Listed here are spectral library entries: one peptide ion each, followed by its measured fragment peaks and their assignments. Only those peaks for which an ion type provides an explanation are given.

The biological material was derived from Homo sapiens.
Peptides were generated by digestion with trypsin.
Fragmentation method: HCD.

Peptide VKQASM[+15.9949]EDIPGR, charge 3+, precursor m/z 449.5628
102.055	3	imm. E
155.082	3	int(PG)
165.100	15	y3++
172.108	3	int(QA-CO)
175.119	16	y1
200.103	3	int(QA)
228.171	6	b2
232.140	7	y2
235.075	3	int(SM[+15.9949])
312.167	11	y3-NH3
329.193	100	y3
427.265	3	b4
442.277	23	y4
453.202	5	b8++
479.146	3	int(SM[+15.9949]ED)
514.302	3	b5
557.303	17	y5
592.309	3	y11-CH4SO++
624.305	7	y11++
668.335	4	y6-H2O
686.348	14	y6
841.400	5	b8-CH4SO
905.404	20	b8
927.450	3	y9-CH4SO
991.451	2	y9
Certainty: very strong

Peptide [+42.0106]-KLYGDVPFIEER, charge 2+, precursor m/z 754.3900
120.082	41	imm. F
136.076	20	imm. Y
143.119	12	a1
175.120	27	y1
217.135	8	int(PF-CO)
245.130	10	int(PF)
256.203	100	a2
284.198	24	b2
304.163	40	y2
336.122	4	int(YGD)
358.215	4	int(PFI)
429.252	4	b3-H2O
433.207	12	y3
447.263	16	b3
773.388	4	y6-NH3
790.415	95	y6
889.483	54	y7
1004.513	8	y8
1061.540	23	y9
1224.596	32	y10
Certainty: strong